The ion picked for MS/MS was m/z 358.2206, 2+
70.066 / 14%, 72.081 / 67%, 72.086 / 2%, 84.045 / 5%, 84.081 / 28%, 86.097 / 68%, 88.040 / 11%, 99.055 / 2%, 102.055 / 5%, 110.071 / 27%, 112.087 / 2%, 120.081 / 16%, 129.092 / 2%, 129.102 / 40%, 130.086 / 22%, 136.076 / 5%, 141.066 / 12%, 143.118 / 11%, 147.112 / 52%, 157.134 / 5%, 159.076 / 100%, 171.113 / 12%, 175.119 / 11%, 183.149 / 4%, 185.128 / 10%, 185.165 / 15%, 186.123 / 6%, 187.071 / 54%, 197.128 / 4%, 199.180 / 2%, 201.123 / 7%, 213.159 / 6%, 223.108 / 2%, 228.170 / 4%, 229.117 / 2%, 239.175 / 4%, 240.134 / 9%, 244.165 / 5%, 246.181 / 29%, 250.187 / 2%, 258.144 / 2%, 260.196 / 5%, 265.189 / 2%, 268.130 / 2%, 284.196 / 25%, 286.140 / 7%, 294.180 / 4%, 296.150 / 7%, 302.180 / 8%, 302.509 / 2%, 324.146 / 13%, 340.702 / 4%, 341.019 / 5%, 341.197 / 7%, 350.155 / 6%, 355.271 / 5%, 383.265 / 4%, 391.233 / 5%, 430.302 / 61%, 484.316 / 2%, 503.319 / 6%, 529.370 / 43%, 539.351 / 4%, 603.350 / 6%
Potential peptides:
* DAVALVK, fairly confident
Calculated mass: 714.4276 Da
Error: -1.3 ppm
Explained intensity: 74%
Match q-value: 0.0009
Source protein: Xaa-Pro aminopeptidase ApepP (100115136, A0A7M7G1Z4)
Position in protein: 331-337
Protein's organism: Nasonia vitripennis
Observed mass: 714.427 Da
Peak annotations: 147.112 y1; 246.181 y2; 430.302 y4; 529.370 y5; 265.189 y5++; 187.071 b2; 286.140 b3; 129.102 y1-H2O; 130.086 y1-NH3; 228.170 y2-H2O; 268.130 b3-H2O; 88.040 a1; 159.076 a2; 258.144 a3; 143.118 internal-AV-CO; 157.134 internal-AL-CO; 171.113 internal-AV; 185.128 internal-AL; 185.165 internal-LV-CO; 213.159 internal-LV; 284.196 internal-VAL; 383.265 internal-VALV; 72.081 imm V; 84.081 imm K-NH3; 86.097 imm L/I

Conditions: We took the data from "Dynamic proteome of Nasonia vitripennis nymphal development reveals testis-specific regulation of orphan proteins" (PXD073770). The sample is from Nasonia vitripennis. The digesting enzyme was trypsin. The instrument in this experiment was Q Exactive HF.